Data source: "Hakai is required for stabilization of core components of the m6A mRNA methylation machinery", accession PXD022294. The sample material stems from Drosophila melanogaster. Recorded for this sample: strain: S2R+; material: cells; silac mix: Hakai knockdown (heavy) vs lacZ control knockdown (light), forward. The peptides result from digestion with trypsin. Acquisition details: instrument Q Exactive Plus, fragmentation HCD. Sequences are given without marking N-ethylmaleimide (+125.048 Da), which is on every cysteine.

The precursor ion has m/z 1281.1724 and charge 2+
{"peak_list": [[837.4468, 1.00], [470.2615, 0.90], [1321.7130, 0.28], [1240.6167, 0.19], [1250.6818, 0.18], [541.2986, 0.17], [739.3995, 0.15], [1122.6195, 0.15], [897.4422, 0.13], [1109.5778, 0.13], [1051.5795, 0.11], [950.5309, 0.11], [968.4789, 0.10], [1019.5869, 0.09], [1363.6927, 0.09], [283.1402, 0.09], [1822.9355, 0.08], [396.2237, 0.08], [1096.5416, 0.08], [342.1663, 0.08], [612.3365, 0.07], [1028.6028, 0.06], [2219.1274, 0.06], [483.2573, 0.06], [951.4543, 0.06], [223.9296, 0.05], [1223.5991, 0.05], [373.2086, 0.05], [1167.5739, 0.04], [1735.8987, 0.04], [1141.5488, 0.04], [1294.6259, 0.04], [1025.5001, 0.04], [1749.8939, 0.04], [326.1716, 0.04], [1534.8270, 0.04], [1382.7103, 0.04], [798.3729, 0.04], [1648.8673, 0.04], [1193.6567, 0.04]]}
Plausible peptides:
1) [+42.0106]-TSIPANLSSNNVAGAATLPGAAAPPEK (99%)
Modifications: acetylation on the N-terminus | Calculated monoisotopic mass: 2560.3133 Da | Precursor error: +6.6 ppm | Bond coverage: 17 of 26 | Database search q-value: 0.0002 | Protein: non-specific serine/threonine protein kinase (fray, A0A126GUV7) | Protein positions: 157-183
Ions assigned: 283.1402 = internal PAN, 326.1716 = b3-H2O, 373.2086 = y3, 396.2237 = internal IPAN, 470.2615 = y4, 483.2573 = internal PANLS, 541.2986 = y5, 612.3365 = y6, 739.3995 = b7, 837.4468 = y9, 950.5309 = y10, 1051.5795 = y11, 1109.5778 = y24²⁺, 1122.6195 = y12, 1141.5488 = b11, 1193.6567 = y13, 1223.5991 = b12-NH3, 1240.6167 = b12, 1250.6818 = y14, 1294.6259 = b13-NH3, 1321.7130 = y15, 1534.8270 = y17, 1648.8673 = y18, 1735.8987 = y19, 1822.9355 = y20